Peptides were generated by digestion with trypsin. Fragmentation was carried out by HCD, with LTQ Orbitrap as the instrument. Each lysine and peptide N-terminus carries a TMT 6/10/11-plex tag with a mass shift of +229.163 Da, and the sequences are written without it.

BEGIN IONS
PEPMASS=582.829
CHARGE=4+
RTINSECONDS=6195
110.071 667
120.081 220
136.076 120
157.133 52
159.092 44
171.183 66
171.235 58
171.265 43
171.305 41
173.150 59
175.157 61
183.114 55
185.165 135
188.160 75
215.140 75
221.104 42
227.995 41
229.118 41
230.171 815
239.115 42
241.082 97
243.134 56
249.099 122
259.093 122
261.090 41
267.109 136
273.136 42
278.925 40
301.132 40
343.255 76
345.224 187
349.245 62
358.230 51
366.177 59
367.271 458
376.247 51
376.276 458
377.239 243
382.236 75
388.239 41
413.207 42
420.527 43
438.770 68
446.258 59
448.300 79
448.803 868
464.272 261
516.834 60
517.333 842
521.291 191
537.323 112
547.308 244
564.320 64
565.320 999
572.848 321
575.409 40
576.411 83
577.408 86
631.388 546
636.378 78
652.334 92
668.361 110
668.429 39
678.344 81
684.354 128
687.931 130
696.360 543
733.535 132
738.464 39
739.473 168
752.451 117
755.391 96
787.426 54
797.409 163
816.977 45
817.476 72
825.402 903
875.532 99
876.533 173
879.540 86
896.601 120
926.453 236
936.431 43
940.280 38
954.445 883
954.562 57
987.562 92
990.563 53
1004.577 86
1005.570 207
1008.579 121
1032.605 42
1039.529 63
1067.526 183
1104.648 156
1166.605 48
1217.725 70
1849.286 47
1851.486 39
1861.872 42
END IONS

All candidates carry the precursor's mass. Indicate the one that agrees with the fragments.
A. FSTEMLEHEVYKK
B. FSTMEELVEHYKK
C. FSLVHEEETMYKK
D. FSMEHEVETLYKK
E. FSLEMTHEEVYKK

Best fit: B

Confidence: 0.99
Fragment annotation:
* 110.07 = imm(H)
* 120.08 = imm(F)
* 136.08 = imm(Y)
* 215.14 = int EL-CO
* 229.12 = int VE
* 230.17 = whole tag
* 239.12 = int EH-CO
* 241.08 = int EE-H2O
* 243.13 = int EL
* 249.10 = int EH-H2O
* 259.09 = int EE
* 261.09 = int ME
* 267.11 = int EH
* 273.14 = int HY-CO
* 301.13 = int HY
* 345.22 = y4+++
* 349.25 = a1
* 366.18 = int VEH
* 367.27 = y2++
* 376.28 = y1
* 377.24 = b1
* 388.24 = y5+++
* 446.26 = b2-H2O
* 448.80 = y3++
* 464.27 = b2
* 517.33 = y4++
* 537.32 = a3
* 547.31 = b3-H2O
* 565.32 = b3
* 572.85 = y5-H2O++
* 631.39 = y6++
* 668.36 = a4
* 678.34 = b4-H2O
* 687.93 = y7++
* 696.36 = b4
* 733.54 = y2
* 752.45 = y8++
* 797.41 = a5
* 816.98 = y9++
* 817.48 = y9++ 13C
* 825.40 = b5
* 896.60 = y3
* 926.45 = a6
* 936.43 = b6-H2O
* 954.45 = b6
* 1039.53 = a7
* 1067.53 = b7
* 1166.61 = b8